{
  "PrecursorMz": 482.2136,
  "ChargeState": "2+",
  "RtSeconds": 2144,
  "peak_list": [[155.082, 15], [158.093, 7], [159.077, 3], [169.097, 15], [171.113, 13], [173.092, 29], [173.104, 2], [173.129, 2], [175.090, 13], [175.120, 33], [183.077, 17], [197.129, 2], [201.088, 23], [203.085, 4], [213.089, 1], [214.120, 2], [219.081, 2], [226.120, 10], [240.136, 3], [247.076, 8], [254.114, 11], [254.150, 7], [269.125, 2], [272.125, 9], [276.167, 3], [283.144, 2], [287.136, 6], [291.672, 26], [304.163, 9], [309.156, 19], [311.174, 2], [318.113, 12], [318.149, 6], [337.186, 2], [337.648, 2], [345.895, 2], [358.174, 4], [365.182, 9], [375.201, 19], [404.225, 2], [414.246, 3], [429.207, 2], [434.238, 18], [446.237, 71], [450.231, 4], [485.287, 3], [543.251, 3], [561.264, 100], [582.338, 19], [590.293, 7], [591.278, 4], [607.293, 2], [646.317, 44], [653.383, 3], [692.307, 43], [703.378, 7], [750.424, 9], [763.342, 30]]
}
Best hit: EAAMDAAER - high
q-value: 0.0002; Protein match: Aldehyde dehydrogenase, putative (SPO2608, Q5LQ87); Residues: 25-33; Taxon: Ruegeria pomeroyi
Ions assigned:
- y5, 561.264
- y4, 446.237
- y6, 692.307
- y1, 175.120
- y7, 763.342
- a2, 173.092
- b2, 201.088
- y3, 375.201
- b2-H2O, 183.077
- int(AM-CO), 175.090
- int(AMD), 318.113
- b3-H2O, 254.114
- y2, 304.163
- b3, 272.125
- int(MD), 247.076
- y1-NH3, 158.093
- y2-NH3, 287.136
- int(AM), 203.085
- y3-NH3, 358.174
- y5-H2O, 543.251
- y4-NH3, 429.207
- y6-H2O^2+, 337.648
- int(MD-CO), 219.081

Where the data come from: The study covers Alteromonas macleodii and Ruegeria pomeroyi DSS-3. Sample conditions: strain: DSS-3; material: cells; medium: acetate. For digestion, trypsin was used. Source instrument: Orbitrap Fusion.